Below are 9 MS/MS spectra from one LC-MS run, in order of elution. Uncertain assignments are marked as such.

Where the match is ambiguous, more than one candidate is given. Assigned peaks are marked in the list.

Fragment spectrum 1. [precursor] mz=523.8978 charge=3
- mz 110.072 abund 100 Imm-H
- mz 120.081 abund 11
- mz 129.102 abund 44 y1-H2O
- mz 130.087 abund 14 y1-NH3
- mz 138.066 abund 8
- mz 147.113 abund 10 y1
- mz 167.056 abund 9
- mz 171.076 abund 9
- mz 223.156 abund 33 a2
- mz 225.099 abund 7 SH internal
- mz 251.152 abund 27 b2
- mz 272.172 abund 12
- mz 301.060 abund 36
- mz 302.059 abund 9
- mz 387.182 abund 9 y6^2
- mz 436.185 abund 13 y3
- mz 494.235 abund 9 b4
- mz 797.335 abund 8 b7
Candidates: {"HLQDMGDSHIC[+57.0215]EK": 0.90}

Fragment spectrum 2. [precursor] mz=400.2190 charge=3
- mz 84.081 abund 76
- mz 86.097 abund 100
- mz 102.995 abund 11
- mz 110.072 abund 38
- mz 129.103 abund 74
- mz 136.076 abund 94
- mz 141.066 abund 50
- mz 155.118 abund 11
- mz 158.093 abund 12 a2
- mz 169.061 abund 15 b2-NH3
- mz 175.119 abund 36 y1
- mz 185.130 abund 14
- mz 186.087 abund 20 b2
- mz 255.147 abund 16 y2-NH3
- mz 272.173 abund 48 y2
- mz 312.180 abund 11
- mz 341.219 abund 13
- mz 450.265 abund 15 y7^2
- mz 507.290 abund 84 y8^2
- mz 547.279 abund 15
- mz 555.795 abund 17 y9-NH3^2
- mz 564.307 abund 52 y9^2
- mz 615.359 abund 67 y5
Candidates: {"ANNQRPFVPR": 0.99}

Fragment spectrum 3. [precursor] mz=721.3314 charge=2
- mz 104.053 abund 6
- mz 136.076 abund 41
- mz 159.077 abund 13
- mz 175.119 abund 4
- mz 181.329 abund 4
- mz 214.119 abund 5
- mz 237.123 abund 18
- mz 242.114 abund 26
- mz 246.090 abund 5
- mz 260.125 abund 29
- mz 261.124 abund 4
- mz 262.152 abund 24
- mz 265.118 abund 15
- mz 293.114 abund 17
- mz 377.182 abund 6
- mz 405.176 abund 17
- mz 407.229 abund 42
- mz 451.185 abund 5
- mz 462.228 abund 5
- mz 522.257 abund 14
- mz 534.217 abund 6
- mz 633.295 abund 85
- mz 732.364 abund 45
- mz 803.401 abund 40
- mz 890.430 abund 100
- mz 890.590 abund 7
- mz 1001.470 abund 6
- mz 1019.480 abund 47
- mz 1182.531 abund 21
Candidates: none found

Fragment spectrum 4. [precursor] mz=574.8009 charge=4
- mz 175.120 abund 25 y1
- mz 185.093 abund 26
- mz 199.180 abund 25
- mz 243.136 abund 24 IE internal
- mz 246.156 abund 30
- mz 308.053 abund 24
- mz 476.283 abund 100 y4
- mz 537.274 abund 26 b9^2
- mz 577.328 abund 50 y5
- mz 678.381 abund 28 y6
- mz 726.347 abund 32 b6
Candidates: {"EVRPDEPHIIETTTTTTVTR": 0.90}

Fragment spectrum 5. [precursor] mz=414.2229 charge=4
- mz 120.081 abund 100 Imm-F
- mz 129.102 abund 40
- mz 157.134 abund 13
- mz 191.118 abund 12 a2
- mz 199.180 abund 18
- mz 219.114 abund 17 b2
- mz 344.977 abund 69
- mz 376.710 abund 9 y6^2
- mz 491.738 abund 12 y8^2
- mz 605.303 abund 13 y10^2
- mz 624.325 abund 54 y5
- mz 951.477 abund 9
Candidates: {"FALLNLDDKPQHSR": 0.90}

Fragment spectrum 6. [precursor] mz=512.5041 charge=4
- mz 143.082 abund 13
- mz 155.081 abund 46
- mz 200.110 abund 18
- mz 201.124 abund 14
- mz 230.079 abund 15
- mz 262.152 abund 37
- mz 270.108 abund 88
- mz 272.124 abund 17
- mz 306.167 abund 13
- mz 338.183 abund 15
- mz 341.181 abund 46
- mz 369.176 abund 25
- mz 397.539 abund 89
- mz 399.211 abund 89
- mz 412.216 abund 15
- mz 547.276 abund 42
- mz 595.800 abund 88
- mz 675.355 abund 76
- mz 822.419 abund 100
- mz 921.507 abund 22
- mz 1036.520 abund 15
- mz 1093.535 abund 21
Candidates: no reliable match

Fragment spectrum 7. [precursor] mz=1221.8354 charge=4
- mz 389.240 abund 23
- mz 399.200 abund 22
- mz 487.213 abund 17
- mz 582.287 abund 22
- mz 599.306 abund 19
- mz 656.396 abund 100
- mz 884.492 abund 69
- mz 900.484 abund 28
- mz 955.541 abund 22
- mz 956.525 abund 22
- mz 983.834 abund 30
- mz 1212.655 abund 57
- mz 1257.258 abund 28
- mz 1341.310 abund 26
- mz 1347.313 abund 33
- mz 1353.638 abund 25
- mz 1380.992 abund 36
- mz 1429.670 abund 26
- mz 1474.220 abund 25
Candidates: unidentified

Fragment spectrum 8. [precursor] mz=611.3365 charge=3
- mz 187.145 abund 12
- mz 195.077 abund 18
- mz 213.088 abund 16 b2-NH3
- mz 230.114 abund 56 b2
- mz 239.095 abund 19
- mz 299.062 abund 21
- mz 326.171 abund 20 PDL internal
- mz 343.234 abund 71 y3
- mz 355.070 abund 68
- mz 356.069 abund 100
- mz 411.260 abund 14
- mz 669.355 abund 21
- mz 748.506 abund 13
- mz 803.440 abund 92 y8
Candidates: {"TQPDLIFTIGGAQFPVK": 0.60, "something else": 0.40}

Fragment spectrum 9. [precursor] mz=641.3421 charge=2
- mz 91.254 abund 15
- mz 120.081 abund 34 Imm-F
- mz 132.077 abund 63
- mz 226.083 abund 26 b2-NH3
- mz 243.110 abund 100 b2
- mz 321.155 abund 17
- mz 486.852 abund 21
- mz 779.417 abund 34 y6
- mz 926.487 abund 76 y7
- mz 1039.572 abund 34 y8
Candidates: {"NQLFAFWLSR": 0.90}

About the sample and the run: The analysed material came from Caenorhabditis elegans. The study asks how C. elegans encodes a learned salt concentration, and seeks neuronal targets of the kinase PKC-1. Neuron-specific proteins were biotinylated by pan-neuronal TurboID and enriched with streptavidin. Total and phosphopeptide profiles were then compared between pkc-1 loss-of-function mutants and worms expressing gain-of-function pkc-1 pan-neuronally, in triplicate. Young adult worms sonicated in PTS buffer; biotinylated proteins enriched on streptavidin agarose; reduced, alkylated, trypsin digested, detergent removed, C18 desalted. Sample conditions: material: whole animals, neuronal proteins labelled by TurboID; genotype: pkc-1(nj3) loss of function; pan-neuronal TurboID; time: young adult; extract: streptavidin-enriched proteins, total peptides. Proteins were cut into peptides with trypsin. Acquired on Q Exactive HF with HCD.